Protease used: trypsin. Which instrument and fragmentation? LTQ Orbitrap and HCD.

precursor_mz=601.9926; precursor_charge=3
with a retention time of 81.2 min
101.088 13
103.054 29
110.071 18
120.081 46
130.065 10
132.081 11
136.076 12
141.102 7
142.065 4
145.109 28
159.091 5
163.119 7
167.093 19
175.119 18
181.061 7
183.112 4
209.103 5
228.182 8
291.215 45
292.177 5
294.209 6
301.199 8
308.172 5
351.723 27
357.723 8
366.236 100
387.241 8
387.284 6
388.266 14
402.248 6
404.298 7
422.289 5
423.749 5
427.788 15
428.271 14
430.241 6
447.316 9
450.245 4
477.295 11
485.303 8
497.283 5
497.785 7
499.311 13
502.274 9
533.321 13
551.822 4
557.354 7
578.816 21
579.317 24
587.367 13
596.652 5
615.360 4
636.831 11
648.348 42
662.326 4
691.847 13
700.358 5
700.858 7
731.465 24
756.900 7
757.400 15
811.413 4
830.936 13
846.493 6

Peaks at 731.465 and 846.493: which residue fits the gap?
The interval measures 115.028 and matches aspartate (D), residue mass 115.027.

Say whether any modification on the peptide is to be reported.
Yes, record an iTRAQ 4-plex tag on the N-terminus and an iTRAQ 4-plex tag on K11.

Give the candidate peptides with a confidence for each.
[iTRAQ4plex]-FLQDYFDGNLK[iTRAQ4plex]R (99%)

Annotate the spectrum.
175.12 y1, 447.32 y2, 731.47 y5, 366.24 y5++, 846.49 y6, 423.75 y6++, 497.28 y7++, 578.82 y8++, 700.36 y10++, 756.90 y11++, 292.18 b1, 533.32 b3, 648.35 b4, 811.41 b5, 357.72 y5-NH3++, 691.85 y10-NH3++, 557.35 int. GNLK[iTRAQ4plex], 120.08 imm(F), 136.08 imm(Y), 145.11 cleaved tag, 497.79 y7++ 13C, 579.32 y8++ 13C, 700.86 y10++ 13C

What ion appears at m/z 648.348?
m/z: 648.348 | Ion: b4 | Description: the first 4 residues (FLQD), charge 1+

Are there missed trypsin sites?
The enzyme failed to cut after K11, giving a count of 1.